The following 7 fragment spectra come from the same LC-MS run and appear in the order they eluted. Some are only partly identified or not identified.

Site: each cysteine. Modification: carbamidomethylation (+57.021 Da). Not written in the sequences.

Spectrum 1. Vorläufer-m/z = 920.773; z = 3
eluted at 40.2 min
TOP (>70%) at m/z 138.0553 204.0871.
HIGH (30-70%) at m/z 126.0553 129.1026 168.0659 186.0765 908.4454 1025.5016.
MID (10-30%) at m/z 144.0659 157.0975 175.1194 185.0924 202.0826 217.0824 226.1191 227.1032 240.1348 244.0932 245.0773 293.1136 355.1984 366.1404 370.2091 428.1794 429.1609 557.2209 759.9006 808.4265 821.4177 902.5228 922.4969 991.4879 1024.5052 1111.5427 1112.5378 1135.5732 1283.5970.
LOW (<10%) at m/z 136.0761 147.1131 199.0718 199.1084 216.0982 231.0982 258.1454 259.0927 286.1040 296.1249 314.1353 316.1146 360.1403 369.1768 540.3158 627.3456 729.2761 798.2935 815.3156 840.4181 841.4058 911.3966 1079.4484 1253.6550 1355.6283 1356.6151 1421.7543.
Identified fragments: 175.1194 [y_1], 821.4177 [y_8], 840.4181 [b_8], 908.4454 [y_9], 1135.5732 [y_12]
Proposed sequence: VN(deam)EAAPEKPQEDSGTAGGISSTSASVNR
Match probability: 35%
Runners-up: VNEAAPEKPQ(deam)EDSGTAGGISSTSASVNR [20%]

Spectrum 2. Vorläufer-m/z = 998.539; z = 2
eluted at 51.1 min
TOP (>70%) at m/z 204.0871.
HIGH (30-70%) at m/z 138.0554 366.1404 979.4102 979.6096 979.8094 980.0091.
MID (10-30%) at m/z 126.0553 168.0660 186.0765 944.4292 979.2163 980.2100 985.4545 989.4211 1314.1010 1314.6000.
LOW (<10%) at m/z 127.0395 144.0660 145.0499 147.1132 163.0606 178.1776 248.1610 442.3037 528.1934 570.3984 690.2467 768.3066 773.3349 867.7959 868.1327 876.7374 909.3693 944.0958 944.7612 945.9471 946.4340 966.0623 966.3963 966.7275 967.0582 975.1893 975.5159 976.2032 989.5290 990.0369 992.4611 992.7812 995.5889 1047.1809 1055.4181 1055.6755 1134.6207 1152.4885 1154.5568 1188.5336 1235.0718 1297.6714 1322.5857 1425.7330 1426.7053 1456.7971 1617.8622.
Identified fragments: 147.1132 [y_1], 442.3037 [y_4], 570.3984 [y_5], 989.5290 [p-H2O++], 990.0369 [p-NH3++], 1134.6207 [y_11], 1297.6714 [y_12], 1425.7330 [y_13]
Proposed sequence: SALLSVQYSSTSSDKPVVK
Match probability: 55%

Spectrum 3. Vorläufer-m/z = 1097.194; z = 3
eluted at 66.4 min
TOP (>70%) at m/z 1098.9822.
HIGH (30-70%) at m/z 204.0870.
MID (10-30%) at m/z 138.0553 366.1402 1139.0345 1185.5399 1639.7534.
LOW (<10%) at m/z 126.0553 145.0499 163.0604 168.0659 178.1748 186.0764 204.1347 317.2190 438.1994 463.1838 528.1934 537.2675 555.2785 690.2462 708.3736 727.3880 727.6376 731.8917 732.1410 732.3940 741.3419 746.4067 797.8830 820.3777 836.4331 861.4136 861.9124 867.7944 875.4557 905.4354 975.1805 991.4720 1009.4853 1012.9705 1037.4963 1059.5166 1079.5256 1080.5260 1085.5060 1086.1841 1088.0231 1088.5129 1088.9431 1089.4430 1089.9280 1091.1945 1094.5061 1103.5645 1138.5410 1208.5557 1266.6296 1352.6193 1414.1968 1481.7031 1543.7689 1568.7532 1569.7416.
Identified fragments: 317.2190 [y_3], 463.1838 [b_4], 746.4067 [y_7], 861.4136 [b_16++], 861.9124 [b_16++ isotope], 875.4557 [y_8], 1085.5060 [b_20-NH3++], 1091.1945 [p-H2O+++], 1103.5645 [y_10], 1266.6296 [y_11], 1352.6193 [b_13], 1414.1968 [y_26++], 1481.7031 [y_13], 1568.7532 [y_14]
Proposed sequence: FEGEPATHTQ(deam)PGVQLQSNTYDLQ(deam)ESNVGLK
Match probability: 75%
Runners-up: FEGEPATHTQPGVQ(deam)LQSNTYDLQ(deam)ESNVGLK [5%]

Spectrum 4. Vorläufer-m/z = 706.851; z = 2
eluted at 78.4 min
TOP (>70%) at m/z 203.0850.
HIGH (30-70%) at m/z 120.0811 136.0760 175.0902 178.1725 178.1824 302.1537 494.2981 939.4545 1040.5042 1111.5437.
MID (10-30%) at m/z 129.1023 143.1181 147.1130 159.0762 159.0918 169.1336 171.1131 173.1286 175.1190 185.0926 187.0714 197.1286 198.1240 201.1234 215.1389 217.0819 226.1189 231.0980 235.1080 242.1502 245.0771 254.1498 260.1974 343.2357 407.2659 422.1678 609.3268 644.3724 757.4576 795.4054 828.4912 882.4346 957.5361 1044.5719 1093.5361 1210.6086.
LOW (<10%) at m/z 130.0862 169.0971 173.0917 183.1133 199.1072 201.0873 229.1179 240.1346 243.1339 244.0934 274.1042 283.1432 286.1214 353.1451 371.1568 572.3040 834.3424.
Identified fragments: 120.0811 [immonium F], 129.1023 [y_1-H2O], 130.0862 [y_1-NH3], 143.1181 [int. AV-CO], 147.1130 [y_1], 159.0762 [int. TG], 159.0918 [immonium W], 171.1131 [int. AV], 173.0917 [int. AT], 175.0902 [a_2], 203.0850 [b_2], 235.1080 [int. SF], 242.1502 [int. AVA], 260.1974 [y_2], 302.1537 [b_3], 407.2659 [y_3], 494.2981 [y_4], 609.3268 [y_5], 795.4054 [y_6], 882.4346 [y_7], 939.4545 [y_8], 1040.5042 [y_9], 1093.5361 [y_10-H2O], 1111.5437 [y_10], 1210.6086 [y_11]
Proposed sequence: MAVATGSWDSFLK
Match probability: 99%

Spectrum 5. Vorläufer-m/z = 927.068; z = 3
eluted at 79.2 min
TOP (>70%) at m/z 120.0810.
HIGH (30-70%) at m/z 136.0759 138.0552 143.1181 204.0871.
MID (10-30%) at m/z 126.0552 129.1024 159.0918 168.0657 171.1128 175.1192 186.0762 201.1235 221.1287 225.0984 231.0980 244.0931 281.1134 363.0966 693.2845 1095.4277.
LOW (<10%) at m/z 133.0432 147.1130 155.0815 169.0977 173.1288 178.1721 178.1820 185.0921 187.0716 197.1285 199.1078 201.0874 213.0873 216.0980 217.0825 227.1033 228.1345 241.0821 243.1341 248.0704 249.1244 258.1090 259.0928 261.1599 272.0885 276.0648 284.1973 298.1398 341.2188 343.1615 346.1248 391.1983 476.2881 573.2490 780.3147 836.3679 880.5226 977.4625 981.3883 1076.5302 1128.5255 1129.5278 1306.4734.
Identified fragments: 120.0810 [immonium F], 133.0432 [immonium C(cam)], 136.0759 [immonium Y], 143.1181 [a_2], 171.1128 [b_2], 281.1134 [y_2], 284.1973 [b_3], 341.2188 [b_4], 343.1615 [int. DQV], 346.1248 [int. TED], 363.0966 [int. SCD], 693.2845 [y_6], 780.3147 [y_7], 977.4625 [b_9], 981.3883 [y_9], 1076.5302 [b_10], 1095.4277 [y_10]
Proposed sequence: GILGYTEDQVVSCDFNSNSHSSTFD
Match probability: 90%

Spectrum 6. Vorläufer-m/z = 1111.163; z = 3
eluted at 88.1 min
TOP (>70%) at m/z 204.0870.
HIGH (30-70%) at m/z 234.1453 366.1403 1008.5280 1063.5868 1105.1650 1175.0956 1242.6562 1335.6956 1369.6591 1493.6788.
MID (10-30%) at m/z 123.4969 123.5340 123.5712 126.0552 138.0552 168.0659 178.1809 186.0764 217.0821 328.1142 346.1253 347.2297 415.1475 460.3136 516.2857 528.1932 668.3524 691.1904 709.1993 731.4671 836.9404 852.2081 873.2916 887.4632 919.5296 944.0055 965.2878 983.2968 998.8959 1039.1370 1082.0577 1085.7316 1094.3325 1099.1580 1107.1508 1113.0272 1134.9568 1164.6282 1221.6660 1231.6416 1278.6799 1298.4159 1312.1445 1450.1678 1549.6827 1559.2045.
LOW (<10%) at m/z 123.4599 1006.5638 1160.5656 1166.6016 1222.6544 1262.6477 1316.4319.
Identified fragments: 217.0821 [b_2], 328.1142 [b_3-H2O], 346.1253 [b_3], 415.1475 [b_4-H2O], 668.3524 [y_13++], 887.4632 [y_9-NH3], 1335.6956 [y_13]
Proposed sequence: DTESSSENTTDNNSASNPGSEKSSLPGSTTSNK selected as M+1
Match probability: 45%

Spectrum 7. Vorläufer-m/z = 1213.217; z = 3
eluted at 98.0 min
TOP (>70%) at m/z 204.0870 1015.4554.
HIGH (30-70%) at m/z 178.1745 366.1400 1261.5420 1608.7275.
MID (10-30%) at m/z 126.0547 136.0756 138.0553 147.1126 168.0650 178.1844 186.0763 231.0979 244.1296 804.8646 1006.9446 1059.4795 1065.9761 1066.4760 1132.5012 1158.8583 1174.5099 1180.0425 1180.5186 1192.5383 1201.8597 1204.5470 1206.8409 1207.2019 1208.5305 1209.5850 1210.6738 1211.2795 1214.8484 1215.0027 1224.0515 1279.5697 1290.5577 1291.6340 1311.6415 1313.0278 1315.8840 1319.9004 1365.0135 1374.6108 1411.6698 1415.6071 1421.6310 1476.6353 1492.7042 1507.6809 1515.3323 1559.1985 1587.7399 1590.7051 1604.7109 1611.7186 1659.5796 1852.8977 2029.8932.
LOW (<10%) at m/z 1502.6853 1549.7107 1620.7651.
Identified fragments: 136.0756 [immonium Y], 147.1126 [y_1], 804.8646 [b_14++], 1006.9446 [y_17-NH3++], 1015.4554 [y_17++], 1059.4795 [y_8], 1065.9761 [y_18++], 1066.4760 [y_18++ isotope], 1132.5012 [b_20++], 1174.5099 [y_9], 1180.0425 [y_20++], 1180.5186 [b_21-NH3++], 1192.5383 [b_10], 1207.2019 [p-H2O+++], 1224.0515 [b_22-NH3++], 1261.5420 [y_10], 1279.5697 [b_11], 1374.6108 [y_11], 1476.6353 [y_25++], 1507.6809 [b_13], 1590.7051 [b_14-H2O], 1604.7109 [y_13], 1608.7275 [b_14], 2029.8932 [y_17]
Proposed sequence: EALKDEYDDLSDLTPAQ(deam)QETLSDWDSQ(deam)FTFK
Match probability: 45%
Runners-up: EALKDEYDDLSDLTPAQQ(deam)ETLSDWDSQ(deam)FTFK [40%]

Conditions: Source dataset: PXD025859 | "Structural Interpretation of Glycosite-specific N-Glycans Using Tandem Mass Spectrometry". Sample details: organism: Mus musculus; material: brain; treatment: sialidase. For digestion, trypsin was used. MS/MS on Orbitrap Fusion Lumos, fragmentation by HCD.